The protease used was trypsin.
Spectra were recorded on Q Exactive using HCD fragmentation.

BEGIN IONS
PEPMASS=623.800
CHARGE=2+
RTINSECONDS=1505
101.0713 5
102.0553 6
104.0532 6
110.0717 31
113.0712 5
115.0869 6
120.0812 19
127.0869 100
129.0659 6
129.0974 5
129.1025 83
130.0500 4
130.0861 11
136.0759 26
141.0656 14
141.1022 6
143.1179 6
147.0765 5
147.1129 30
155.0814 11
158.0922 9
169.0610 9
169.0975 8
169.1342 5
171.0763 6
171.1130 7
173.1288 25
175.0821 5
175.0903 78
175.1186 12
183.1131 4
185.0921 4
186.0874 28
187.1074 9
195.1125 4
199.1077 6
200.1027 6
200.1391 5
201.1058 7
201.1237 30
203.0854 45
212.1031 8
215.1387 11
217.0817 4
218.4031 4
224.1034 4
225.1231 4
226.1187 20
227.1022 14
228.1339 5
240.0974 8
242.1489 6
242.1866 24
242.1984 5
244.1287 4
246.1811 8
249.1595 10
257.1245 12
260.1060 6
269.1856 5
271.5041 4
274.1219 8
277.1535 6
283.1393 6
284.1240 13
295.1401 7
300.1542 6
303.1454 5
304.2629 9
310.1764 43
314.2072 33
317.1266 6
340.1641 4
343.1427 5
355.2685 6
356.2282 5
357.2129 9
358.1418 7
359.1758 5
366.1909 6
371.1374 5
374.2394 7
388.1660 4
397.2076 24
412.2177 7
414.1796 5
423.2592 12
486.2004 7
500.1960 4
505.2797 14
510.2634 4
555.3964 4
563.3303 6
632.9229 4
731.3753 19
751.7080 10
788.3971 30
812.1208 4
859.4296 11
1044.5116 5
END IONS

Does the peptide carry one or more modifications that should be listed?
None to report.

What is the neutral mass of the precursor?
1245.585 Da; that is (m/z − 1.00728) times 2.

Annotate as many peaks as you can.
147.1129 = y1 | 246.1811 = y2 | 374.2394 = y3 | 505.2797 = y4 | 731.3753 = y6 | 366.1909 = y6²⁺ | 788.3971 = y7 | 859.4296 = y8 | 1044.5116 = y10 | 203.0854 = b2 | 274.1219 = b3 | 388.1660 = b4 | 129.1025 = y1-H2O | 130.0861 = y1-NH3 | 356.2282 = y3-H2O | 357.2129 = y3-NH3 | 371.1374 = b4-NH3 | 175.0903 = a2 | 226.1187 = internal-AGP | 257.1245 = internal-ANA | 284.1240 = internal-GPE | 317.1266 = internal-MAN | 340.1641 = internal-NAGP | 358.1418 = internal-PEM | 359.1758 = internal-MQV | 486.2004 = internal-PEMQ | 101.0713 = Q immonium | 102.0553 = E immonium | 104.0532 = M immonium

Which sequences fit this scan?
AMANAGPEMQVK, firm, 99%

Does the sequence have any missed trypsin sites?
It has none.

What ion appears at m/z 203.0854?
That peak, m/z 203.0854, is b2: the first 2 residues (AM), charge 1+.